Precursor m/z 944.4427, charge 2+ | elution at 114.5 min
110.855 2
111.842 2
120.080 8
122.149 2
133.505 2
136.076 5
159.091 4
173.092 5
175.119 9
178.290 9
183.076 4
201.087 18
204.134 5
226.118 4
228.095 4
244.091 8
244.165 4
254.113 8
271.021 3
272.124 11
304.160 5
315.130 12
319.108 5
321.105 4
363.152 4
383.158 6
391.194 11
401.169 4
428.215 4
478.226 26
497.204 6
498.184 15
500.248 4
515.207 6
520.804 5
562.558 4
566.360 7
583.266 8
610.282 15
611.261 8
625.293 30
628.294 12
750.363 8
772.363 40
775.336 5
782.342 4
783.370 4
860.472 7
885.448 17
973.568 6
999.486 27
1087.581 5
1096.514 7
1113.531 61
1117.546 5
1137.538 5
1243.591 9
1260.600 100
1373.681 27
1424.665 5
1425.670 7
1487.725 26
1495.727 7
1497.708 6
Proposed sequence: EAAENLFNNLFFSSER
Confidence: 0.99
Other candidates: none found
Formula: C84H122N22O28; Precursor mass error: -4.8 ppm; Explained intensity: 77%; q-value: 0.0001; Residues the ladder does not order: E1-A2
Peak identities: y10 = 1260.600, y9 = 1113.531, y6 = 772.363, y5 = 625.293, y8 = 999.486, y11 = 1373.681, y4 = 478.226, y12 = 1487.725, b2 = 201.087, y7 = 885.448, b5-17 = 498.184, b6-18 = 610.282, b6 = 628.294, internal AEN = 315.130, y3 = 391.194, b3 = 272.124, y1 = 175.119, F immonium = 120.080, internal EN = 244.091, b6-17 = 611.261, b3-18 = 254.113, y9-17 = 1096.514, b4-18 = 383.158, b5-18 = 497.204, b5 = 515.207, b13 = 1497.708, y2 = 304.160, a2 = 173.092, y8^2 = 500.248, b4 = 401.169, internal AENL = 428.215, b2-18 = 183.076

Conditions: The sample was digested using trypsin. Acquisition: HCD on LTQ Orbitrap.